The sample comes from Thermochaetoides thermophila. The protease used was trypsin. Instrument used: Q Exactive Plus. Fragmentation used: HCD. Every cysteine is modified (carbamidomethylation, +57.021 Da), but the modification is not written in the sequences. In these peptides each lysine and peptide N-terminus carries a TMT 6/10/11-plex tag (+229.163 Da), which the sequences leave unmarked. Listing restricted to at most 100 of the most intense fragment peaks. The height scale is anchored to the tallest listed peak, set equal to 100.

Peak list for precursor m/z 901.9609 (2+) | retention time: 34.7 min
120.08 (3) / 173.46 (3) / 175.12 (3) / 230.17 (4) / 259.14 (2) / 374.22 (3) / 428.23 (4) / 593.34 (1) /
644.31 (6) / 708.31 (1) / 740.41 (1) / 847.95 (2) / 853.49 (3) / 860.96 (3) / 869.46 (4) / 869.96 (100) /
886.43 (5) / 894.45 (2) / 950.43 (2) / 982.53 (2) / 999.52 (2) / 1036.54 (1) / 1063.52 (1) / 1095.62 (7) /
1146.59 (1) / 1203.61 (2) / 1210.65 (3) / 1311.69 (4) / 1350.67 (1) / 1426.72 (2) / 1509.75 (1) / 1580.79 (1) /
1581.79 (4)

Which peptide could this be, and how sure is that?
1) M(ox)DTDLEIFGFLTR, very strong, 99%

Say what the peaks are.
175.12 = y1+; 593.34 = y5+; 740.41 = y6+; 853.49 = y7+; 982.53 = y8+; 1095.62 = y9+; 1210.65 = y10+; 1311.69 = y11+; 1426.72 = y12+; 708.31 = b4+; 950.43 = b6+; 1063.52 = b7+; 259.14 = y2-NH3+; 428.23 = b2-CH4SO+; 644.31 = b4-CH4SO+; 886.43 = b6-CH4SO+; 999.52 = b7-CH4SO+; 1146.59 = b8-CH4SO+; 1203.61 = b9-CH4SO+; 1350.67 = b10-CH4SO+; 1509.75 = b11-H2O+; 869.96 = parent-CH4SO++; 120.08 = immonium F; 230.17 = whole tag

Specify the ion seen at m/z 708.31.
The identity of the m/z 708.31 peak is b4+: the first 4 residues (MDTD), charge 1+.